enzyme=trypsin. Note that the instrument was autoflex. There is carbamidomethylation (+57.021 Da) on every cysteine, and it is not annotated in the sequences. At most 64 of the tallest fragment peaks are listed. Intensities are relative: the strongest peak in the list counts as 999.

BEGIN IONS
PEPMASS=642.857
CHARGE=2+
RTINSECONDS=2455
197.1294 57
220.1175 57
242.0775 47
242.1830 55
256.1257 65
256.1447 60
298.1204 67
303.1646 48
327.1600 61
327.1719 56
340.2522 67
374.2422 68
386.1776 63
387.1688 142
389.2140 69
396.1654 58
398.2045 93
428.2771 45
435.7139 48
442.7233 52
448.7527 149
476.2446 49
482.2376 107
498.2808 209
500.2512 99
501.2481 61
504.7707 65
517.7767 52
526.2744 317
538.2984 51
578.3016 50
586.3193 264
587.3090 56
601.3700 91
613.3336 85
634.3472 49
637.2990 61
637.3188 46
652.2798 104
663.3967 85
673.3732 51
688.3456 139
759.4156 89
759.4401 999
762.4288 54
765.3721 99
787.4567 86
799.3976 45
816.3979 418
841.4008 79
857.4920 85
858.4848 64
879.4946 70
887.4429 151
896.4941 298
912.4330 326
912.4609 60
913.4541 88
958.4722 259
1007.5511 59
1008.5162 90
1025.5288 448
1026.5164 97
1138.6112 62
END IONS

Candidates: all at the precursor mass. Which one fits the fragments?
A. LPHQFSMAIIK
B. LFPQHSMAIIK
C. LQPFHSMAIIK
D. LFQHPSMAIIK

LFQHPSMAIIK (D). Series b and y, matched ions: 5 for A, 5 for B, 5 for C and 10 for D.

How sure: firm
Annotated peaks: y2-H2O = 242.18 | b5-H2O++ = 303.16 | internal PSMA = 387.17 | b3 = 389.21 | y8++ = 448.75 | a4 = 498.28 | internal PSMAI = 500.25 | b4 = 526.27 | y10++ = 586.32 | internal PSMAII = 613.33 | parent-NH3++ = 634.35 | y7 = 759.44 | b7 = 841.40 | y8 = 896.49 | b8 = 912.43 | y9-NH3 = 1007.55 | b9-NH3 = 1008.52 | b9 = 1025.53 | b10 = 1138.61